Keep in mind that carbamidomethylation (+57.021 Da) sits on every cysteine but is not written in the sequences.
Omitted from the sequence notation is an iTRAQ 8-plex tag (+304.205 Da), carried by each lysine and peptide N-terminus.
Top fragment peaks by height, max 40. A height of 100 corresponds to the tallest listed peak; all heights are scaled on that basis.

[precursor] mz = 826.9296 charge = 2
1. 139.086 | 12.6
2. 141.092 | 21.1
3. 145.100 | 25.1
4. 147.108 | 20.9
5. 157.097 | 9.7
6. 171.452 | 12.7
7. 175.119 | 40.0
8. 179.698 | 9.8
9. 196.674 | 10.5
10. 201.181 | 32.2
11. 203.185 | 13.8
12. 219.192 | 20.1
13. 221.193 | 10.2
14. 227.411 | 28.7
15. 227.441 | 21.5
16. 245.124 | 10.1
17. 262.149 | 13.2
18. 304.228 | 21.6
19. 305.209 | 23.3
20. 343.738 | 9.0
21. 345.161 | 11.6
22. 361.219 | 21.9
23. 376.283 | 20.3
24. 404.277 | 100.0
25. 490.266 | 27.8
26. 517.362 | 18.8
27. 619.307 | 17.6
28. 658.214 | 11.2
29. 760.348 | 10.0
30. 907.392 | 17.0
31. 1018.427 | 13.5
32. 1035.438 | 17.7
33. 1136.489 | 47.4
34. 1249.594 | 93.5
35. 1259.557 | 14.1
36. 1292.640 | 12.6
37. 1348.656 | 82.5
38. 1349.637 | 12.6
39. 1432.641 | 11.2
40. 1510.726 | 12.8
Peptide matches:
1. VLTQCQEEVSR, 0.99
Calculated monoisotopic mass: 1651.8506 Da
Share of listed intensity explained: 53%
Bonds covered: 9 of 10
Protein match: Ia antigen-associated invariant chain (CD74, A0A8C2N5J6)
Protein positions: 191-201
Annotation: 175.119 is y1, 262.149 is y2, 361.219 is y3, 490.266 is y4, 619.307 is y5, 907.392 is y7, 1035.438 is y8, 1136.489 is y9, 1249.594 is y10, 404.277 is b1, 517.362 is b2, 1292.640 is b8, 245.124 is y2-17, 1018.427 is y8-17, 376.283 is a1, 305.209 is cleaved tag

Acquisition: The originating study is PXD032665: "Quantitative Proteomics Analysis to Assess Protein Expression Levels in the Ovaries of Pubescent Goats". The sample comes from Capra hircus. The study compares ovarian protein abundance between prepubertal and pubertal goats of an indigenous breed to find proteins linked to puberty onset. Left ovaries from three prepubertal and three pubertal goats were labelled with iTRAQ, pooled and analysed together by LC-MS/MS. Proteolytic enzyme: trypsin. The experiment used Q Exactive HF as its mass spectrometer.